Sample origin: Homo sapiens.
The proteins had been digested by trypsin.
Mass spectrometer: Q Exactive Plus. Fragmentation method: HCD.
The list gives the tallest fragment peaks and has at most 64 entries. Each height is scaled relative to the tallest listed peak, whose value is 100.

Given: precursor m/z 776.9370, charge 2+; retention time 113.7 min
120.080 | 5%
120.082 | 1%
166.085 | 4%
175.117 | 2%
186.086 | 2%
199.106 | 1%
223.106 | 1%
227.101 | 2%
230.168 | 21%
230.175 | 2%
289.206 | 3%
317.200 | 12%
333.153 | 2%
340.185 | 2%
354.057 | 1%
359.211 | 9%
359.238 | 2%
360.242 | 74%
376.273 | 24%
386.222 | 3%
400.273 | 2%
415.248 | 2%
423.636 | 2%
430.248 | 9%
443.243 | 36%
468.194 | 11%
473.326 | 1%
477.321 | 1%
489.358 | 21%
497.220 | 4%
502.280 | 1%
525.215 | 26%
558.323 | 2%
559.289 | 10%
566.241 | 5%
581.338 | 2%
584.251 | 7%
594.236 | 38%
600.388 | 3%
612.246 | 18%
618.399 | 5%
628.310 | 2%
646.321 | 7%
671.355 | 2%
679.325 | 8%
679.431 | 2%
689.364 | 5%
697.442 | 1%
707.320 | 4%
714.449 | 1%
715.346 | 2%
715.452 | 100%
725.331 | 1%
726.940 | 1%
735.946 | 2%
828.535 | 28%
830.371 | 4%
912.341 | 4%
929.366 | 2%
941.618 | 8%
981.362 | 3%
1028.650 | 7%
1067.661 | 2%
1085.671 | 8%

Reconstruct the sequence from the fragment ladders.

The precursor, m/z 776.9370 with charge state 2+, has neutral mass 1551.859 Da.

y fragments, read from the C-terminus, starting with one water and one proton (19.018):
y1 376.273: +357.255 = K(+229.16)
y2 489.358: +113.085 = L/I
y3 618.399: +129.041 = E
y4 715.452: +97.053 = P
y5 828.535: +113.083 = L/I
y6 941.618: +113.083 = L/I
y7 1028.650: +87.032 = S
y8 1085.671: +57.021 = G
Taking the last y ion from MH+ leaves 467.20 = an unassigned stretch

b ladder, read from the N-terminal end, beginning with a proton (1.007):
b1 317.200: +316.193 = S with the terminal +229.16
b2 468.194: +150.994 = C(+47.98)
b3 525.215: +57.021 = G
b4 612.246: +87.031 = S
b5 725.331: +113.085 = L/I

The peptide [+229.1629]-SC[+47.9847]GSLLPELK[+229.1629] is the match, with a theoretical mass of 1551.858 Da. These steps cannot tell L from I.

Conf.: 0.90
Fragment ions: y(1) (376.273) | y(2) (489.358) | y(3) (618.399) | y(4) (715.452) | y(5) (828.535) | y(6) (941.618) | y(7) (1028.650) | y(8) (1085.671) | b(1) (317.200) | b(2) (468.194) | b(3) (525.215) | b(4) (612.246) | b(5) (725.331) | y(3)-H2O (600.388) | y(4)-H2O (697.442) | y(8)-H2O (1067.661) | b(4)-H2O (594.236) | b(5)-H2O (707.320) | a(1) (289.206) | a(3) (497.220) | a(4) (584.251) | int PE-CO (199.106) | int PE (227.101) | int LPE (340.185) | tag ion (230.168)